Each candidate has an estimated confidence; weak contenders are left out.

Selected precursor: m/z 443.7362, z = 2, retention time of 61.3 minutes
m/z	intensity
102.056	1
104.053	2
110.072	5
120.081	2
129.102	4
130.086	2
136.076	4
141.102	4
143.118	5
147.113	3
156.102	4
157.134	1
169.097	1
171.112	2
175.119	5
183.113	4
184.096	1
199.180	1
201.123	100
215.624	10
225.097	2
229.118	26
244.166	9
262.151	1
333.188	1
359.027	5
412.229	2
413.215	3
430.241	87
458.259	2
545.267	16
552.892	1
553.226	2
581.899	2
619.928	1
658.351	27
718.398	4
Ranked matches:
- DIIDPASR, probability 0.99
Precursor error: +2.5 ppm; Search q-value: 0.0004; Residues the ladder does not order: D1-I2
Matched peaks:
ion	m/z
PA-CO internal	141.102
PA internal	169.097
y1	175.119
a2	201.123
y4^2	215.624
b2	229.118
y2	262.151
y3	333.188
y4-H2O	412.229
y4-NH3	413.215
y4	430.241
y5	545.267
y6	658.351

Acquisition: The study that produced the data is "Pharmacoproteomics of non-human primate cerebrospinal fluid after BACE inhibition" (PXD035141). Organism: Macaca mulatta. Conditions of this sample: material: cerebrospinal fluid. The peptides result from digestion with trypsin. The measurements used Q Exactive as the mass spectrometer and HCD for fragmentation.